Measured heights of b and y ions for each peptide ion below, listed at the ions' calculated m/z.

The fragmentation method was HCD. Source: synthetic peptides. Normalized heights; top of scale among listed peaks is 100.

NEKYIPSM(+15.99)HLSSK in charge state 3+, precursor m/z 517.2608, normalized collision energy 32
<pre>
147.113;21 y1
234.145;12 y2
244.093;17 b2
268.129;6 b4^2+
286.164;14 y5^2+
321.177;21 y3
359.681;4 y6^2+
372.188;10 b3
373.198;3 b6^2+
434.261;21 y4
451.724;100 y8^2+
508.266;27 y9^2+
535.251;33 b4
558.761;4 b9^2+
571.320;33 y5
589.797;5 y10^2+
648.335;36 b5
653.845;36 y11^2+
658.819;3 b11^2+
718.355;22 y6
718.366;22 y12^2+
805.387;13 y7
832.420;5 b7
902.440;59 y8
979.455;4 b8
1015.524;5 y9
</pre>

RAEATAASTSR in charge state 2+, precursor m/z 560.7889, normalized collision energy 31
<pre>
175.119;100 y1
357.188;25 b3
529.273;23 b5
671.347;29 b7
758.379;35 b8
764.390;63 y8
893.432;22 y9
946.459;32 b10
964.469;78 y10
</pre>

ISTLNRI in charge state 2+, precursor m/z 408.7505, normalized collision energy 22
<pre>
201.123;33 b2
258.169;8 y4^2+
302.171;6 b3
308.692;10 y5^2+
343.203;2 b6^2+
352.208;2 y6^2+
402.246;100 y3
415.255;6 b4
515.330;53 y4
616.378;95 y5
685.399;5 b6
703.410;61 y6
</pre>

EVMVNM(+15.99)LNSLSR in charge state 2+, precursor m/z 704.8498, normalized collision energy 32
<pre>
175.119;19 y1
229.118;92 b2
262.151;25 y2
360.159;41 b3
375.235;13 y3
418.718;3 y7^2+
459.227;5 b4
462.267;27 y4
475.740;15 y8^2+
525.274;5 y9^2+
573.270;1 b5
576.310;53 y5
590.794;6 y10^2+
689.394;48 y6
720.305;2 b6
836.429;27 y7
950.472;100 y8
1049.541;40 y9
1180.581;28 y10
</pre>

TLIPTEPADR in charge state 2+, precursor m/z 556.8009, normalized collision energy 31
<pre>
175.119;6 y1
215.139;61 b2
328.223;5 b3
344.667;1 y6^2+
361.183;1 y3
393.193;44 y7^2+
449.735;7 y8^2+
458.236;16 y4
587.278;7 y5
688.326;10 y6
785.379;100 y7
898.463;8 y8
</pre>

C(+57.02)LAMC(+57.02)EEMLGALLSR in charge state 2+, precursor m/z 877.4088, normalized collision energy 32
<pre>
175.119;7 y1
262.151;12 y2
274.122;47 b2
345.159;100 b3
375.235;11 y3
476.200;7 b4
488.319;11 y4
559.356;7 y5
616.378;46 y6
636.230;2 b5
639.813;1 y11^2+
729.462;24 y7
765.273;1 b6
860.502;25 y8
894.315;4 b7
989.545;29 y9
1025.356;1 b8
1118.587;30 y10
1138.440;1 b9
1278.618;59 y11
1409.659;39 y12
1480.696;37 y13
</pre>

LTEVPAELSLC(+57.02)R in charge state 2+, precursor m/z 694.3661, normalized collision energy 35
<pre>
175.119;32 y1
215.139;30 b2
335.150;3 y2
344.182;23 b3
443.250;4 b4
448.234;4 y3
473.245;16 y8^2+
535.266;9 y4
648.350;12 y5
777.392;8 y6
848.429;12 y7
940.499;3 b9
945.482;100 y8
1044.551;7 y9
1173.593;9 y10
</pre>

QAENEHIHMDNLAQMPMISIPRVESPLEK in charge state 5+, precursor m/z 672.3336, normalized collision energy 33
<pre>
147.113;20 y1
200.103;12 b2
276.155;12 y2
329.146;4 b3
389.239;1 y3
440.519;4 b11^3+
478.214;2 b12^3+
480.220;2 b8^2+
486.292;10 y4
501.893;2 b13^3+
527.798;5 y9^2+
532.632;33 y14^3+
545.740;1 b9^2+
573.324;8 y5
576.312;3 y15^3+
584.340;4 y10^2+
603.254;6 b10^2+
627.856;23 y11^2+
660.275;42 b11^2+
684.398;32 y12^2+
709.290;10 b6
716.817;27 b12^2+
749.919;20 y13^2+
752.336;29 b13^2+
798.445;100 y14^2+
816.365;14 b14^2+
822.374;2 b7
863.965;10 y15^2+
927.994;3 y16^2+
1054.589;15 y9
1167.673;2 y10
1254.705;8 y11
1367.789;5 y12
</pre>

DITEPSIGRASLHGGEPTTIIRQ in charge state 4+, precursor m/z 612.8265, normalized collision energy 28
<pre>
147.076;15 y1
229.118;15 b2
303.178;1 y2
330.166;2 b3
414.751;5 y7^2+
416.262;5 y3
529.346;2 y4
604.823;5 y11^2+
630.393;4 y5
664.032;73 y19^3+
689.360;2 b13^2+
707.047;11 y20^3+
740.729;100 y21^3+
828.494;12 y7
846.961;4 y16^2+
947.019;2 y18^2+
995.545;15 y19^2+
1014.558;2 y9
1071.579;5 y10
</pre>

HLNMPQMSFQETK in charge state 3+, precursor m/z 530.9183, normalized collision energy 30
<pre>
147.113;13 y1
248.160;10 y2
251.150;14 b2
297.147;6 b5^2+
326.669;2 y5^2+
361.176;2 b6^2+
365.193;34 b3
377.203;7 y3
470.212;2 b8^2+
496.234;100 b4
505.262;13 y4
548.261;11 y9^2+
593.286;10 b5
652.330;25 y5
721.345;50 b6
739.362;62 y6
852.385;8 b7
870.403;55 y7
998.461;6 y8
1095.514;2 y9
</pre>

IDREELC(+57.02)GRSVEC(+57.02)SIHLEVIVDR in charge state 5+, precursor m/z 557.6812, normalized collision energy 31
<pre>
175.119;68 y1
229.118;22 b2
290.146;34 y2
322.156;11 b5^2+
385.219;7 b3
389.214;100 y3
490.780;42 y8^2+
502.298;42 y4
514.262;18 b4
547.322;8 y9^2+
601.367;37 y5
602.282;7 b15^3+
608.791;8 b10^2+
623.660;39 y16^3+
643.305;73 b5
647.968;45 b16^3+
670.853;26 y11^2+
677.003;74 y17^3+
685.663;18 b17^3+
714.698;15 y18^3+
722.846;20 b12^2+
728.677;91 b18^3+
730.409;60 y6
735.375;8 y12^2+
756.389;22 b6
761.700;31 b19^3+
799.395;58 b20^3+
843.493;41 y7
846.377;28 b14^2+
902.919;32 b15^2+
980.552;11 y8
</pre>

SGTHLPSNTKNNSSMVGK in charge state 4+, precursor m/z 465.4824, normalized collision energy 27
<pre>
145.061;12 b2
147.113;20 y1
152.105;4 y3^2+
192.087;3 b4^2+
204.134;100 y2
217.625;7 y4^2+
248.629;4 b5^2+
261.141;3 y5^2+
297.156;7 b6^2+
303.203;92 y3
304.657;6 y6^2+
340.672;6 b7^2+
383.167;50 b4
397.693;5 b8^2+
417.874;4 b12^3+
434.243;92 y4
446.885;4 b13^3+
448.217;10 b9^2+
455.226;45 y13^3+
482.748;12 y9^2+
492.921;3 y14^3+
496.251;87 b5
512.265;3 b10^2+
521.275;96 y5
533.271;33 y10^2+
538.607;12 y15^3+
569.286;11 b11^2+
572.290;25 y16^3+
590.293;40 y11^2+
591.297;45 y17^3+
593.304;5 b6
608.307;21 y6
626.307;50 b12^2+
633.809;29 y12^2+
669.823;11 b13^2+
680.336;9 b7
682.335;67 y13^2+
713.339;11 b14^2+
722.350;8 y7
738.877;13 y14^2+
778.860;3 b15^2+
794.379;8 b8
836.393;23 y8
895.427;10 b9
964.488;3 y9
1065.536;2 y10
</pre>